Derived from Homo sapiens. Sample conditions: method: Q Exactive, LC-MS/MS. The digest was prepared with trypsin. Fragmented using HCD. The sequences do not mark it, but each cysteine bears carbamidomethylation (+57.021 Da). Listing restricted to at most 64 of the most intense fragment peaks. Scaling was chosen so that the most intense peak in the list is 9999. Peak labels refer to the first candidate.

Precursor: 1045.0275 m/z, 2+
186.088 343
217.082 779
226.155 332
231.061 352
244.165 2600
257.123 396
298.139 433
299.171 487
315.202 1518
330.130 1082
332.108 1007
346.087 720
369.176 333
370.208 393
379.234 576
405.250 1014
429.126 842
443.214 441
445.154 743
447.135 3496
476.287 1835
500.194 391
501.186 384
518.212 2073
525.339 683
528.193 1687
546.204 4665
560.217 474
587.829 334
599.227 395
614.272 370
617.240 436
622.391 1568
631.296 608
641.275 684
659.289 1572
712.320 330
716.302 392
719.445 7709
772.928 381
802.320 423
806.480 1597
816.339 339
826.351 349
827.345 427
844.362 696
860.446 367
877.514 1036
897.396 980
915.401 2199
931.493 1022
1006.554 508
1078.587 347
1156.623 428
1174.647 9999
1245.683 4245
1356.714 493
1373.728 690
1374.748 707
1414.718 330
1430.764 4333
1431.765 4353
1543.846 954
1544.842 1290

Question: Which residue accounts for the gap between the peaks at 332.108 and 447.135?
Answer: The gap is 115.027, which matches aspartate (D), residue mass 115.027.

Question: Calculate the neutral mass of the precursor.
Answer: (m/z − 1.00728) × 2 = 2088.040 Da.

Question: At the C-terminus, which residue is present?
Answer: Residue: lysine (K).

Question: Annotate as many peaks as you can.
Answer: y2 244.165, y3 315.202, y5 525.339, y6 622.391, y7 719.445, y8 806.480, y9 877.514, y10 1006.554, y12 1174.647, y12²⁺ 587.829, y13 1245.683, y15 1430.764, y16 1543.846, b2 217.082, b3 332.108, b4 447.135, b5 546.204, b6 659.289, b8 844.362, b9 915.401, y2-H2O 226.155, y14-NH3 1356.714, b4-H2O 429.126, b5-H2O 528.193, b6-H2O 641.275, b8-H2O 826.351, b8-NH3 827.345, b9-H2O 897.396, a5 518.212, a6 631.296, int GQ 186.088, int DD 231.061, int GQA 257.123, int PAE 298.139, int IGQ 299.171, int DDV 330.130, int DDD 346.087, int APAE 369.176, int IGQA 370.208, int PPIA 379.234, int PPPI 405.250, int DDVI 443.214, int DDDV 445.154, int PPPIA 476.287, y15+i 1431.765, y16+i 1544.842

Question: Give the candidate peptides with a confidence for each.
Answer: {"TDDDVIGQAPAEASPPPIAPK": "99%"}

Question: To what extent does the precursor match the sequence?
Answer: Compared with the calculated m/z (1045.0260), the error amounts to +1.4 ppm.

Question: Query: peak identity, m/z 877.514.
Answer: The peak at m/z 877.514 is assigned to y9, which represents the last 9 residues (ASPPPIAPK), charge 1+.